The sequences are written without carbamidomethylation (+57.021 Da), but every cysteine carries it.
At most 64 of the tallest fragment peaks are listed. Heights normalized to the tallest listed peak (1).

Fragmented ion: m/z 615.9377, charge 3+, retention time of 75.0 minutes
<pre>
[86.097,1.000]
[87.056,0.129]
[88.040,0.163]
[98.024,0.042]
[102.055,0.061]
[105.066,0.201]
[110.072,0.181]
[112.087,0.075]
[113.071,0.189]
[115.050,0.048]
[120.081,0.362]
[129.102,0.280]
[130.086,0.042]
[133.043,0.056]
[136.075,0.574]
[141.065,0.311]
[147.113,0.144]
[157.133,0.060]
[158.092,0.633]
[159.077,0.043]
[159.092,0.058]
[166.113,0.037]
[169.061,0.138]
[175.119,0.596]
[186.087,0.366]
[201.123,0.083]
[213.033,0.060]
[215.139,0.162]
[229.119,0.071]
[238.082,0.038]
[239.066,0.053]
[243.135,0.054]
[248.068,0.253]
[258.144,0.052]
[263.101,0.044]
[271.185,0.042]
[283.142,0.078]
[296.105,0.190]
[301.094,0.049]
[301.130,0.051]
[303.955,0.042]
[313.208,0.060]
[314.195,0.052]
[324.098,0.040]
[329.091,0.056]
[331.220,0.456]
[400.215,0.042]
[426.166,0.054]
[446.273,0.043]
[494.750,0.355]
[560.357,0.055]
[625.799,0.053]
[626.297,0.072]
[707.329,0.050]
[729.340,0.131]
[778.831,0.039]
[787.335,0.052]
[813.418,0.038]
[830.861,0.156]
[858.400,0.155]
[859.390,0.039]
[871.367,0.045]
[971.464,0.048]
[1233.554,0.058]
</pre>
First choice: NASCYFDIEWNDRR, 0.99
Calculated monoisotopic mass: 1844.7900 Da
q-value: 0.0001
Species: Felis catus
Residues the ladder does not order: N1-A2, S3-C4, F6-D7, I8-D12
Peaks accounted for: {"86.097": "imm. L/I", "158.092": "a2", "175.119": "y1", "136.075": "imm. Y", "331.220": "y2", "186.087": "b2", "120.081": "imm. F", "494.750": "y7^2", "141.065": "internal-AS-H2O", "248.068": "internal-SC", "88.040": "imm. D", "215.139": "internal-IE-CO", "830.861": "y12^2", "169.061": "b2-NH3", "729.340": "y5-NH3", "87.056": "a1", "201.123": "internal-DI-CO", "112.087": "imm. R-NH3", "626.297": "y9^2 iso1", "229.119": "internal-DI", "102.055": "imm. E", "313.208": "y2-H2O", "1233.554": "y9-NH3", "159.092": "imm. W", "133.043": "imm. C(cam)", "426.166": "internal-YFD", "243.135": "internal-IE", "625.799": "y9^2", "314.195": "y2-NH3", "301.130": "internal-WN", "707.329": "y10^2", "971.464": "y7-NH3", "263.101": "internal-FD", "159.077": "internal-AS", "778.831": "y11-NH3^2", "166.113": "y2^2"}

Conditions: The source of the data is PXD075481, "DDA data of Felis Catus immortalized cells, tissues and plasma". The origin of the sample is Felis catus. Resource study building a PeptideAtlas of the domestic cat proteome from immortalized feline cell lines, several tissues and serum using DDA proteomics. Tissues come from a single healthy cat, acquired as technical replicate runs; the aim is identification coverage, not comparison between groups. Experimental condition: material: brain tissue; health: healthy. Digestion protease: trypsin. The peptide ions were fragmented by HCD; the mass spectrometer was Q Exactive HF.